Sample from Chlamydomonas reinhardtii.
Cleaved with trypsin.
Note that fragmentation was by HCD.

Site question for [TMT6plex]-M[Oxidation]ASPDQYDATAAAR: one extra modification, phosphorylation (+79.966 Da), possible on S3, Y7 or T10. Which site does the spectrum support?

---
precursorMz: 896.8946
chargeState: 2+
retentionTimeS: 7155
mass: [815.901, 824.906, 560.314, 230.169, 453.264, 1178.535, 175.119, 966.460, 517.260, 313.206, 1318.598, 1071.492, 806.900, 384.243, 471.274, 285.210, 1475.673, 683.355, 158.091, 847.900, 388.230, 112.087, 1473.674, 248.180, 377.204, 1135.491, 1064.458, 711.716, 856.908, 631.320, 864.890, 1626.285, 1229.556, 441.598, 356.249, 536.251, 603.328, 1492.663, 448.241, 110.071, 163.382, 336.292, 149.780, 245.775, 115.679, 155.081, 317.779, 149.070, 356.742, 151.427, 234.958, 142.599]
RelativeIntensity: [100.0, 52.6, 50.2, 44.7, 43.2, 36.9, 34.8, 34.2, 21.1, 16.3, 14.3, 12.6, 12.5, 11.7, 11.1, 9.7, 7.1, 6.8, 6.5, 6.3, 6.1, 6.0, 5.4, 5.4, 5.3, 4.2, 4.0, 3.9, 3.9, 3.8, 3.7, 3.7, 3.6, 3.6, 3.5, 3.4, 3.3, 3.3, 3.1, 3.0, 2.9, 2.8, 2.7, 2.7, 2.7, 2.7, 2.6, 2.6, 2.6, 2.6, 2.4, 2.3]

The site of modification is S3; the peptide is [TMT6plex]-M[Oxidation]AS[Phospho]PDQYDATAAAR. The evidence from y9 at 966.460 and y11 at 1178.535 fits S3 and not Y7. A fit to y6 at 560.314, y9 at 966.460 and y11 at 1178.535 is obtained with S3 and not with T10.

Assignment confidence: firm
Assigned peaks:
560.314	y6
230.169	whole tag
1178.535	y11
175.119	y1
966.460	y9
517.260	b3-H3PO4
1318.598	y13-H3PO4
384.243	b2-CH4SO
158.091	y1-NH3
847.900	prec-H3PO4^2+
388.230	y4
112.087	imm(R-NH3)
377.204	b1
1135.491	b8-H3PO4
1064.458	y10-NH3
864.890	prec-CH4SO^2+
448.241	b2